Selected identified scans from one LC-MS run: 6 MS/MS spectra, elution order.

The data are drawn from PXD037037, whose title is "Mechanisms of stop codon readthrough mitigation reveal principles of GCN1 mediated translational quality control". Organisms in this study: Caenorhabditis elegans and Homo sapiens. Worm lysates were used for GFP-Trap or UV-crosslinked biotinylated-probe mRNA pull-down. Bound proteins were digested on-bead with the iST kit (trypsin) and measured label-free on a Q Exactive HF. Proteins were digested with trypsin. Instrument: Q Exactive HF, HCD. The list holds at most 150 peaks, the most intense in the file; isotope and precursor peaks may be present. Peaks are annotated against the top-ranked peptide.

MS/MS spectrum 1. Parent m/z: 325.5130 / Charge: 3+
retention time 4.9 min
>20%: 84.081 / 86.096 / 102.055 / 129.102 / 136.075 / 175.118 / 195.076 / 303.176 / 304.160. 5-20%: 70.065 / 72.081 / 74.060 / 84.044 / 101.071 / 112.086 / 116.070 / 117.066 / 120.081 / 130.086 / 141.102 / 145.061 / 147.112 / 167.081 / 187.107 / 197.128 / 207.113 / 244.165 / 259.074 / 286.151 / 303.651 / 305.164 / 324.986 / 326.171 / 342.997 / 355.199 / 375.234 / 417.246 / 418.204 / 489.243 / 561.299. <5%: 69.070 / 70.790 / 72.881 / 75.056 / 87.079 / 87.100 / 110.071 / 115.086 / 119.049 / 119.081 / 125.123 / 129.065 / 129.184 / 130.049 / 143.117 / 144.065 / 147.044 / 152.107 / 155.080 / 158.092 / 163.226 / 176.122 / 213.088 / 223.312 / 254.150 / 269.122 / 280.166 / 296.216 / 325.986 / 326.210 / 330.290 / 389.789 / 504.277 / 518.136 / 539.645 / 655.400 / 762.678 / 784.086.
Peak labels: 147.112 is y1 +K, 74.060 is y1²⁺, 244.165 is y2 +P, 187.107 is y3²⁺ +E, 286.151 is b2 +RE, 129.102 is y1-H2O, 130.086 is y1-NH3, 355.199 is y3-H2O, 269.122 is b2-NH3, 70.065 is imm. P, 84.044 is imm. E-H2O, 84.081 is imm. K-NH3, 102.055 is imm. E, 112.086 is imm. R-NH3
Matches:
1. REKTSEPK | 0.90
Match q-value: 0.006

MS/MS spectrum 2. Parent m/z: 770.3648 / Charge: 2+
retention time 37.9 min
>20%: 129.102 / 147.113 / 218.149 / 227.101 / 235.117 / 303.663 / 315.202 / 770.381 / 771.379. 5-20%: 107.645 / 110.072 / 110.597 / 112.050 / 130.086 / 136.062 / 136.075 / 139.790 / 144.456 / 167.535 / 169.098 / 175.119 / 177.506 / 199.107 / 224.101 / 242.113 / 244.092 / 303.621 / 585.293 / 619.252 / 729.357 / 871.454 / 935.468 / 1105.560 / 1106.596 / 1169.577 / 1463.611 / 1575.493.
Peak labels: 147.113 is y1 +K, 218.149 is y2 +A, 315.202 is y3 +P, 935.468 is y8, 1169.577 is y10 +PH, 585.293 is y10²⁺, 242.113 is b3 +GSP, 129.102 is y1-H2O, 130.086 is y1-NH3, 224.101 is b3-H2O, 169.098 is int(PA), 199.107 is int(PE-CO), 227.101 is int(PE), 235.117 is int(PH), 110.072 is imm. H
Matches:
1. GSPEPHTM(ox)IC(cam)VPAK | 0.90
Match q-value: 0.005

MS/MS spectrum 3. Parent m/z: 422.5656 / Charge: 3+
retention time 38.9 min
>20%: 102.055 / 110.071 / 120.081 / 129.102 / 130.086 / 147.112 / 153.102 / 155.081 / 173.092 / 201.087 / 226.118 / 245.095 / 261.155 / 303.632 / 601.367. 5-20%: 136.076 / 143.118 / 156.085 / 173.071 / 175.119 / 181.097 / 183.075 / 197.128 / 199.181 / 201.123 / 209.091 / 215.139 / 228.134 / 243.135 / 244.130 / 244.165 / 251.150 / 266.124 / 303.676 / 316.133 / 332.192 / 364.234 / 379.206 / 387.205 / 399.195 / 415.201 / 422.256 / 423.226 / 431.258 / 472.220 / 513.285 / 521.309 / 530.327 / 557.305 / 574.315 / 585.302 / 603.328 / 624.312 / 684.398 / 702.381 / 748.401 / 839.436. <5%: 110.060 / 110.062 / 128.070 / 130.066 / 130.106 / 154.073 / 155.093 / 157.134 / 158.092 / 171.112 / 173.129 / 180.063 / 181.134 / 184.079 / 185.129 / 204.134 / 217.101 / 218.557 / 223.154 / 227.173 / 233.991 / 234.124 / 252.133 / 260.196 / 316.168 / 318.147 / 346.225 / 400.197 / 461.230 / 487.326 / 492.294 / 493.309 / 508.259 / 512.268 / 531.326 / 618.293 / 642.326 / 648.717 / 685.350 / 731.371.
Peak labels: 147.112 is y1 +K, 261.155 is y2 +N, 332.192 is y3 +A, 461.230 is y4 +E, 574.315 is y5 +I, 702.381 is y6 +Q, 839.436 is y7 +H, 201.087 is b2 +AE, 129.102 is y1-H2O, 130.086 is y1-NH3, 244.130 is y2-NH3, 685.350 is y6-NH3, 183.075 is b2-H2O, 173.092 is a2, 364.234 is int(LIH), 379.206 is int(IHQ), 492.294 is int(LIHQ), 102.055 is imm. E, 110.071 is imm. H, 130.106 is y1-H2O iso1
Matches:
1. AELIHQIEANK | 0.99
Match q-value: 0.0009

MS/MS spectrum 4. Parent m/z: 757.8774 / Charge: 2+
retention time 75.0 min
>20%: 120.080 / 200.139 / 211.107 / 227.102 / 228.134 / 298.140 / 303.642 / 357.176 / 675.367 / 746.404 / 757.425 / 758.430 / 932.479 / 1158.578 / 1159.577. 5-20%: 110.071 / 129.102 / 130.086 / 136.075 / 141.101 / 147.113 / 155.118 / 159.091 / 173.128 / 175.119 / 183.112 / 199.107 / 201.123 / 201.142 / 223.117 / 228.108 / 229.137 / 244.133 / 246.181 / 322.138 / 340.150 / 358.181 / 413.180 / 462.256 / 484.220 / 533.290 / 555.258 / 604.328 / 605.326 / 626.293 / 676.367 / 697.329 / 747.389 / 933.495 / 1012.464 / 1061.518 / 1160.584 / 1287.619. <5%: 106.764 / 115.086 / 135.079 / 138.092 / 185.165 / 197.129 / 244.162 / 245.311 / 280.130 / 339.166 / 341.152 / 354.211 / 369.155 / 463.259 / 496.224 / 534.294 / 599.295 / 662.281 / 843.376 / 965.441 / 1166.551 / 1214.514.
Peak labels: 147.113 is y1 +K, 246.181 is y2 +V, 462.256 is y4 +SE, 533.290 is y5 +A, 604.328 is y6 +A, 675.367 is y7 +A, 746.404 is y8 +A, 932.479 is y9 +W, 1061.518 is y10 +E, 1158.578 is y11 +P, 1287.619 is y12 +E, 228.134 is b2 +NL, 357.176 is b3 +E, 129.102 is y1-H2O, 130.086 is y1-NH3, 211.107 is b2-NH3, 339.166 is b3-H2O, 340.150 is b3-NH3, 965.441 is b9-NH3, 200.139 is a2, 199.107 is int(EP-CO), 227.102 is int(EP), 413.180 is int(PEW), 484.220 is int(PEWA), 555.258 is int(PEWAA), 626.293 is int(PEWAAA), 159.091 is imm. W, 201.142 is a2 iso1, 228.108 is int(EP) iso1, 229.137 is b2 iso1, 341.152 is b3-NH3 iso1, 358.181 is b3 iso1, 463.259 is y4 iso1, 534.294 is y5 iso1, 605.326 is y6 iso1, 676.367 is y7 iso1, 1159.577 is y11 iso1, 1160.584 is y11 iso2
Matches:
1. NLEPEWAAAASEVK | 0.99
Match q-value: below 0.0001

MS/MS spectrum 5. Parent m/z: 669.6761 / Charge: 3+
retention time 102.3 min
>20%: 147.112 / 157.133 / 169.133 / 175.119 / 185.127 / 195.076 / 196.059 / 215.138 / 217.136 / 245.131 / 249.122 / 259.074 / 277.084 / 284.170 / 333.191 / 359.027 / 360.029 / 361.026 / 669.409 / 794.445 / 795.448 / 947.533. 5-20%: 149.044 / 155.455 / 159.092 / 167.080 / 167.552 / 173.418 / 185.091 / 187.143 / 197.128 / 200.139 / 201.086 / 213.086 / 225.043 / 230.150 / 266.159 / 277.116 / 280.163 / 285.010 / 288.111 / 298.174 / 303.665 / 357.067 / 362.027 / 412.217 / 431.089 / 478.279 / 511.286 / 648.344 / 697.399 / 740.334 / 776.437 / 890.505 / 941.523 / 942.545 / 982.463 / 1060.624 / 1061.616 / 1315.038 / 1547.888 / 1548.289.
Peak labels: 147.112 is y1 +K, 284.170 is y2 +H, 697.399 is y6, 794.445 is y7 +P, 941.523 is y8 +F, 245.131 is b2 +LM, 266.159 is y2-H2O, 776.437 is y7-H2O, 217.136 is a2, 648.344 is prec-CH4SO³⁺, 280.163 is int(PSI-H2O), 298.174 is int(PSI), 412.217 is int(PSIN), 511.286 is int(PSINV), 795.448 is y7 iso1
Matches:
1. LMATM(ox)FQNLFPSINVHK | 0.90
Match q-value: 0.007

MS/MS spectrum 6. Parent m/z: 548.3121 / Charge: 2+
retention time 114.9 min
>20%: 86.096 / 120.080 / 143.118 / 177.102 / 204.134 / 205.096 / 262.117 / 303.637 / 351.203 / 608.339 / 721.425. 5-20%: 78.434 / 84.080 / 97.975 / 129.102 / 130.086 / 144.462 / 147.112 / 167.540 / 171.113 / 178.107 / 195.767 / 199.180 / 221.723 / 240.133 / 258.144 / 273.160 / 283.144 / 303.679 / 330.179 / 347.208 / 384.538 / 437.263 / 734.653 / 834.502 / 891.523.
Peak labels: 147.112 is y1 +K, 204.134 is y2 +G, 351.203 is y3 +F, 608.339 is y6 +GSI, 721.425 is y7 +L, 834.502 is y8 +L, 891.523 is y9 +G, 205.096 is b2 +GF, 262.117 is b3 +G, 129.102 is y1-H2O, 130.086 is y1-NH3, 437.263 is y9-H2O²⁺, 177.102 is a2, 143.118 is int(GL-CO), 171.113 is int(GL), 240.133 is int(LGS-H2O), 258.144 is int(LGS), 84.080 is imm. K-NH3, 86.096 is imm. L/I, 120.080 is imm. F, 178.107 is a2 iso1
Matches:
1. GFGLLGSIFGK | 0.99
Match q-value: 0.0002